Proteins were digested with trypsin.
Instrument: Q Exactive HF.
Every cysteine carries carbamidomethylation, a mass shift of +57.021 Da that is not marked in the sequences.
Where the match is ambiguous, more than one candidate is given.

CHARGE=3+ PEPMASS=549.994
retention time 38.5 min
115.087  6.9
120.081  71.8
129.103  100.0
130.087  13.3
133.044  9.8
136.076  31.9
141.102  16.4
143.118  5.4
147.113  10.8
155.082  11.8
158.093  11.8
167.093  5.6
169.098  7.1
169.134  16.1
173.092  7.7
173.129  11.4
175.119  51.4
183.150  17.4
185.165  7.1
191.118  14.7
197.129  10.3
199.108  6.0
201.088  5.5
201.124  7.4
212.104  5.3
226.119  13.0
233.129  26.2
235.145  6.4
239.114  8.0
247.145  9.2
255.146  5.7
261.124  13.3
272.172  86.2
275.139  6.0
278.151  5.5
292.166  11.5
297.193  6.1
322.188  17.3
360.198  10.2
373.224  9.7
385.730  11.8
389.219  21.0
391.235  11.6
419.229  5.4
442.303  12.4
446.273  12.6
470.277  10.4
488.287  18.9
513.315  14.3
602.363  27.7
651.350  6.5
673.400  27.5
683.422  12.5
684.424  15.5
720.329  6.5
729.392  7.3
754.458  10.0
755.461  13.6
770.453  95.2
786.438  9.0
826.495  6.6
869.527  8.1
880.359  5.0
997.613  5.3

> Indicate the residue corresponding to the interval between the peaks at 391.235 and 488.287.
A difference of 97.052 is observed; it matches proline (P), residue mass 97.053.

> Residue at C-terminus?
R, arginine.

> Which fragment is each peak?
* 175.119 = y1
* 446.273 = y4
* 602.363 = y6
* 673.400 = y7
* 770.453 = y8
* 385.730 = y8 2+
* 869.527 = y9
* 997.613 = y10
* 292.166 = b2
* 391.235 = b3
* 488.287 = b4
* 651.350 = b5
* 158.093 = y1-NH3
* 275.139 = b2-NH3
* 373.224 = b3-H2O
* 470.277 = b4-H2O
* 226.119 = PAG internal
* 389.219 = PYK internal
* 136.076 = imm Y

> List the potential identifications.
{"KYVPYKVPAGVSLAR": "99%"}

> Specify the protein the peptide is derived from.
Polypeptide N-acetylgalactosaminyltransferase 10 (GALNT10, Q86SR1), residues 374 to 388.

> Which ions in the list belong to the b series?
b2, b3, b4 and b5.